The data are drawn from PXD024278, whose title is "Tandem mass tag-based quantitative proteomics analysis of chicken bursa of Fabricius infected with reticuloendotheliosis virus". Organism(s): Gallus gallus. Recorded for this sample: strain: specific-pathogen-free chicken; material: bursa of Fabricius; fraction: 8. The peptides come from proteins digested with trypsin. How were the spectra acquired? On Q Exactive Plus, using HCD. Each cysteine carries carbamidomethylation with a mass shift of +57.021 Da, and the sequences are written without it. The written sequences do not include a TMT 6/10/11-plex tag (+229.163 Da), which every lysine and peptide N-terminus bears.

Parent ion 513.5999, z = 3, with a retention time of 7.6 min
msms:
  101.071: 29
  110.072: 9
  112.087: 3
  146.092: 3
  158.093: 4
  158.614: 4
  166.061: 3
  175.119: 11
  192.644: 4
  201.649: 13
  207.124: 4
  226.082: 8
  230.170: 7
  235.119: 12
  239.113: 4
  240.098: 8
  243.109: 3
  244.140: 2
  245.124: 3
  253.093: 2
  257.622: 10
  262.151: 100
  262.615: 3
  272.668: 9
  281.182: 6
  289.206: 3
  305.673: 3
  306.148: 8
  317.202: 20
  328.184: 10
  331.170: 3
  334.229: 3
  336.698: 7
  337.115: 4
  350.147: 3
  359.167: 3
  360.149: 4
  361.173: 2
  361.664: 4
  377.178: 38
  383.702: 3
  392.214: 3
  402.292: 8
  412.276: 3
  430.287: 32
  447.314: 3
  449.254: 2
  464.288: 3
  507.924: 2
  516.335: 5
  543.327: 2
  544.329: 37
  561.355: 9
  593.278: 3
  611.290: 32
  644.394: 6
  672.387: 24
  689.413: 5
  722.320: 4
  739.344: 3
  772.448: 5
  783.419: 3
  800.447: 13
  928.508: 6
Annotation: y(1)+ at 175.119 | y(2)+ at 262.151 | y(3)+ at 377.178 | y(4)++ at 257.622 | y(5)+ at 611.290 | y(5)++ at 306.148 | y(6)+ at 739.344 | b(1)+ at 317.202 | b(2)+ at 430.287 | b(3)+ at 544.329 | b(4)+ at 672.387 | b(5)+ at 800.447 | b(6)+ at 928.508 | y(1)-NH3+ at 158.093 | y(2)-H2O+ at 244.140 | y(2)-NH3+ at 245.124 | y(3)-H2O+ at 359.167 | y(3)-NH3+ at 360.149 | y(5)-H2O+ at 593.278 | y(6)-NH3+ at 722.320 | y(6)-H2O++ at 361.173 | y(6)-NH3++ at 361.664 | b(2)-H2O+ at 412.276 | b(5)-NH3+ at 783.419 | a(1)+ at 289.206 | a(2)+ at 402.292 | a(3)+ at 516.335 | a(4)+ at 644.394 | a(5)+ at 772.448 | parent-NH3+++ at 507.924 | int PH-CO at 207.124 | int PH at 235.119 | int NQ at 243.109 | int HN[+0.9840] at 253.093 | int PHN[+0.9840] at 350.147 | immonium Q at 101.071 | immonium H at 110.072 | immonium R-NH3 at 112.087 | intact tag at 230.170
Peptide candidates:
* SINQQQPHN[+0.9840]SR, 99%
PTMs: deamidation on N9
Calculated mass: 1537.7800 Da
Explained intensity: 79%
Bonds covered: 10 of 10
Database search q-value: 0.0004
Source protein: Synaptosomal-associated protein (SNAP23, A0A8V0Z410)
Protein positions: 121-131
Species: Gallus gallus